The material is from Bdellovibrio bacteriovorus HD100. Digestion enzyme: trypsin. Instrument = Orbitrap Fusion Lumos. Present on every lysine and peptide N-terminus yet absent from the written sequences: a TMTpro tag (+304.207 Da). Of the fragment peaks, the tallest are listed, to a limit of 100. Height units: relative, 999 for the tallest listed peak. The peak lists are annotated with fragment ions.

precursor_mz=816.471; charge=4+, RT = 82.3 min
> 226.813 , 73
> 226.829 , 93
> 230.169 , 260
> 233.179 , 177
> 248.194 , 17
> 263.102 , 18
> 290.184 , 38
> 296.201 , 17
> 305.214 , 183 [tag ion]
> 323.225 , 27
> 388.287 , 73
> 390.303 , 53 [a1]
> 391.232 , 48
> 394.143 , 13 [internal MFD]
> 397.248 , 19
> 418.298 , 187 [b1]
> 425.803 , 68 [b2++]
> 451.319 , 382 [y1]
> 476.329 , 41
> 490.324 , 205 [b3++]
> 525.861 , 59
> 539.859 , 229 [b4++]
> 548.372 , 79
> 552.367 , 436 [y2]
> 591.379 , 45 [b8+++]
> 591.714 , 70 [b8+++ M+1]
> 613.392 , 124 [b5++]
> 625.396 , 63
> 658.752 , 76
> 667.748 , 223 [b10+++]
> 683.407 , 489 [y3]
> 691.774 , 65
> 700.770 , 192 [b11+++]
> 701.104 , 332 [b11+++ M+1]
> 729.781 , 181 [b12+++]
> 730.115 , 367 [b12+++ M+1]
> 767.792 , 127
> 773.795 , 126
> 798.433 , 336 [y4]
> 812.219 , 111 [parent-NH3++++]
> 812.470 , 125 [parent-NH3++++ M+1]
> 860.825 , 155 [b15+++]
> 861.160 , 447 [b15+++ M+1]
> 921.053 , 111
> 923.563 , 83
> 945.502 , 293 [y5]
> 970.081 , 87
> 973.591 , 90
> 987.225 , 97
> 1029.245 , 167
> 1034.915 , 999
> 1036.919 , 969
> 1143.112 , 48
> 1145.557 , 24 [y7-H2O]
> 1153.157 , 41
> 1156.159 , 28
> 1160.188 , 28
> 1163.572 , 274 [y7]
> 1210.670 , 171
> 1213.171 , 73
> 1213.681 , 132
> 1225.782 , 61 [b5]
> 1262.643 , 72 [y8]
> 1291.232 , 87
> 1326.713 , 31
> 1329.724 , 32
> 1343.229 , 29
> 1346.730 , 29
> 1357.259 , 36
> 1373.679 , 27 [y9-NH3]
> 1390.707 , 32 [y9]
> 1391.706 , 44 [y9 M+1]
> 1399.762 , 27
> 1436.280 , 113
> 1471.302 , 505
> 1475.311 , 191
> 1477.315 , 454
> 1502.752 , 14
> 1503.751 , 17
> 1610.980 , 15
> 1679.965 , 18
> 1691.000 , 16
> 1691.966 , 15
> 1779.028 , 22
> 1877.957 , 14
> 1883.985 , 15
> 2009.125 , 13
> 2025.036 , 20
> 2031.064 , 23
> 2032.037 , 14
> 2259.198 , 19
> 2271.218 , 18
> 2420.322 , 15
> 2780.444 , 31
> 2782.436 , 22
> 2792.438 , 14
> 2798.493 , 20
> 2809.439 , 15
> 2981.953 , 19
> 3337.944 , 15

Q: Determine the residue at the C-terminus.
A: Lysine (K).

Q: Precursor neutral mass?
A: 3261.855 Da, where the mass equals 4 times (m/z − 1.00728).

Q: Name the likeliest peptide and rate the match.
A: LKEVFGGKTQVSMFDMTK - 99%

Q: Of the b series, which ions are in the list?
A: b1, b2, b3, b4, b5, b8, b10, b11, b12 and b15.

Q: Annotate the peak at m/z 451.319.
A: m/z 451.319 is assigned as y1, that is, the last residue (K), charge 1+.

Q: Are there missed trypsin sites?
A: It contains 2, located after K2 and K8.